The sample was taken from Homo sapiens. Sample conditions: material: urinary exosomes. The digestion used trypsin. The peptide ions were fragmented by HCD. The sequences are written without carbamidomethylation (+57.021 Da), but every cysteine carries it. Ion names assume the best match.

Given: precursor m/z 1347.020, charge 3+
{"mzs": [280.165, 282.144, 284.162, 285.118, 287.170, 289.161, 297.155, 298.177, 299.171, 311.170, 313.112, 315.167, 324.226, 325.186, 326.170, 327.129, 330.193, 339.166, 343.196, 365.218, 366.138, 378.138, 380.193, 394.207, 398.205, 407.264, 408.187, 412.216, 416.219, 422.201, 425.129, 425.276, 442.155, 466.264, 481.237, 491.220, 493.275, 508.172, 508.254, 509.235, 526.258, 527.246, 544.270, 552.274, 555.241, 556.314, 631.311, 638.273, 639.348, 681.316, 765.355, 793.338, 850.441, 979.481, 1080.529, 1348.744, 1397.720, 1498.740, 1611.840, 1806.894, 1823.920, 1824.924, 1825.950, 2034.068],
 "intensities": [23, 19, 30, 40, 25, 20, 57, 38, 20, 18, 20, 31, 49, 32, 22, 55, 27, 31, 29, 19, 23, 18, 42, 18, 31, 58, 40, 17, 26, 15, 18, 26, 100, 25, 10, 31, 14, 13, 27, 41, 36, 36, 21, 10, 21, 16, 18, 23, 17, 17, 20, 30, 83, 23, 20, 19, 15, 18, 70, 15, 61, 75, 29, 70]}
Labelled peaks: a4 = 287.170; b4-H2O = 297.155; int GQI = 299.171; b4 = 315.167; int IPI = 324.226; int ITQ-H2O = 325.186; int IPD = 326.170; int PND = 327.129; int ITQ = 343.196; b5-H2O = 398.205; b5 = 416.219; int PILT = 425.276; int PNDD = 442.155; y8-H2O²⁺ = 481.237; b6-H2O = 526.258; b6-NH3 = 527.246; b6 = 544.270; y4 = 552.274; int PNDDI = 555.241; int PILTM = 556.314; int PDLTGF = 631.311; b7-H2O = 639.348; y7 = 850.441; y8 = 979.481; y9 = 1080.529; y12 = 1397.720; y13 = 1498.740; y14 = 1611.840; y16-NH3 = 1806.894; y16 = 1823.920; y16 13C = 1824.924; y18 = 2034.068
Best match: GGSITQIPILTMPNDDITHPIPDLTGFITEGQIYVDR picked at isotope +1
Chance of being right: 0.90
Explained intensity: 58%; Cleavages seen: 12 of 36; Neutral mass: 4038.038 Da (M+1 peak); Order not fixed by the main ion series: G1-I4, I7-H19, P20-I21, P22-D23, G26-I28, G31-I33, Y34-R37